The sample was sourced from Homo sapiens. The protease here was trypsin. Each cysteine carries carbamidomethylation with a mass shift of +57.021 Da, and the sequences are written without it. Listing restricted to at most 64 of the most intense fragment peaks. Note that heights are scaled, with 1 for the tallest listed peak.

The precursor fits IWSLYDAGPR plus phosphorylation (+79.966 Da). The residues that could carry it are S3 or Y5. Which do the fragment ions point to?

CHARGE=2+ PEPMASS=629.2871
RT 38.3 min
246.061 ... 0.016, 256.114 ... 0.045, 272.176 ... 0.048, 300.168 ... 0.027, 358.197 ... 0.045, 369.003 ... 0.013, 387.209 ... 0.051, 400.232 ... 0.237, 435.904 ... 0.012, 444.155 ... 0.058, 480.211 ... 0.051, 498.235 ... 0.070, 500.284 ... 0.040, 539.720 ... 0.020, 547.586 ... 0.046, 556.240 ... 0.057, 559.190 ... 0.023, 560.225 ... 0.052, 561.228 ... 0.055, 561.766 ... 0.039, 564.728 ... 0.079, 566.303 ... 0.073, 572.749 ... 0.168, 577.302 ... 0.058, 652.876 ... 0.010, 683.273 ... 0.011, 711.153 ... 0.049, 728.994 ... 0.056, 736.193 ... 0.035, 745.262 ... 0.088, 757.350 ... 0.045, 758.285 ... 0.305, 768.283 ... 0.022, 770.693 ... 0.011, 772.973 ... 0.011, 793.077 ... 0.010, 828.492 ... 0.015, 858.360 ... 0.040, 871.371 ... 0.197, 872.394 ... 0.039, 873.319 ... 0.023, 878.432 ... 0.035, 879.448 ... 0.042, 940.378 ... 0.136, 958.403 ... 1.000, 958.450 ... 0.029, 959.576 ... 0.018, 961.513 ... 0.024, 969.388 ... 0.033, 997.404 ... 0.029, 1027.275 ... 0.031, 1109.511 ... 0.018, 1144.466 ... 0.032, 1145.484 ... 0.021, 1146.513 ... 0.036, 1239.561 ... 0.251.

Ion(s) b3+ at 387.209, y6+ at 758.285 and y7+ at 871.371: match for Y5, no match for S3. The site is Y5, and the peptide is written IWSLY[+79.9663]DAGPR.

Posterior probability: 99%
Fragment ions:
272.176  y2+
400.232  y4+
758.285  y6+
871.371  y7+
958.403  y8+
1144.466  y9+
572.749  y9++
300.168  b2+
387.209  b3+
500.284  b4+
858.360  b6+
498.235  y5-NH3+
940.378  y8-H2O+
444.155  internal-SLY[+79.9663]